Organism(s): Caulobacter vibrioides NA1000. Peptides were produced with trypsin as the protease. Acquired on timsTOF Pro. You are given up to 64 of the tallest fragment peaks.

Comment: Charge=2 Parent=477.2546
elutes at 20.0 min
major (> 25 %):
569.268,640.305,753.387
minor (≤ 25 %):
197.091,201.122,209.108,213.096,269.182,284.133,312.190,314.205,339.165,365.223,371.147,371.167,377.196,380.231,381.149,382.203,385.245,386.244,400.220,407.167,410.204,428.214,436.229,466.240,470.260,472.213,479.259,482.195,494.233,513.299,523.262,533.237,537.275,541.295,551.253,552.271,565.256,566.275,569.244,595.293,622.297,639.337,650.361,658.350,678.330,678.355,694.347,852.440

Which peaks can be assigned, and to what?
- 569.268: y6
- 753.387: y8
- 640.305: y7
- 472.213: y5
- 314.205: b3
- 494.233: internal PTSAH
- 371.167: y4
- 201.122: b2
- 551.253: y6-H2O
- 622.297: y7-H2O
- 213.096: y2
- 385.245: b4
- 284.133: y3
- 377.196: y8^2

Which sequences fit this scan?
1. TVLAPTSAHG - 0.99

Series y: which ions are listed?
y2, y3, y4, y5, y6, y7 and y8.